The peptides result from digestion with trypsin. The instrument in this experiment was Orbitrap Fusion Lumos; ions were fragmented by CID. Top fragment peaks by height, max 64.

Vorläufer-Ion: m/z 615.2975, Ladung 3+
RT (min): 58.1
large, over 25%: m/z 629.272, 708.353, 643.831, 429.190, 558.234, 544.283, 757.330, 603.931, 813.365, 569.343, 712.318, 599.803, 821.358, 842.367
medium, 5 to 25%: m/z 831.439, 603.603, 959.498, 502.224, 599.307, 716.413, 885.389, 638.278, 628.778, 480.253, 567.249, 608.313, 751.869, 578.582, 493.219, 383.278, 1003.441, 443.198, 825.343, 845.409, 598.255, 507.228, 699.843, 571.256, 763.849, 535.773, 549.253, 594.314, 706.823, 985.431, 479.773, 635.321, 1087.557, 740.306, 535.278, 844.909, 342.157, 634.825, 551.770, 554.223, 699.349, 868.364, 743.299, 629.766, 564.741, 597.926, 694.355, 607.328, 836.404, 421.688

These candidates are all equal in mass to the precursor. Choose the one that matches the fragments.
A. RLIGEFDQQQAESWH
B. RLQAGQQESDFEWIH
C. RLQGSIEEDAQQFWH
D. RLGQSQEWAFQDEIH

Answer: A (RLIGEFDQQQAESWH).

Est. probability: 99%
Peak identities:
ion	m/z
y2	342.157
y3	429.190
y4	558.234
y5	629.272
y6	757.330
y7	885.389
y7++	443.198
y8++	507.228
y9++	564.741
y10++	638.278
b3	383.278
b5	569.343
b6	716.413
b7	831.439
b8	959.498
b8++	480.253
b9	1087.557
b9++	544.283
b10++	608.313
b11++	643.831
b12++	708.353
b13++	751.869
b14++	844.909
y6-NH3	740.306
y7-NH3	868.364
y10-NH3++	629.766
b9-H2O++	535.278
b9-NH3++	535.773
b10-H2O++	599.307
b10-NH3++	599.803
b11-H2O++	634.825
b11-NH3++	635.321
b12-H2O++	699.349
b12-NH3++	699.843
b14-NH3++	836.404
b14++ M+1	845.409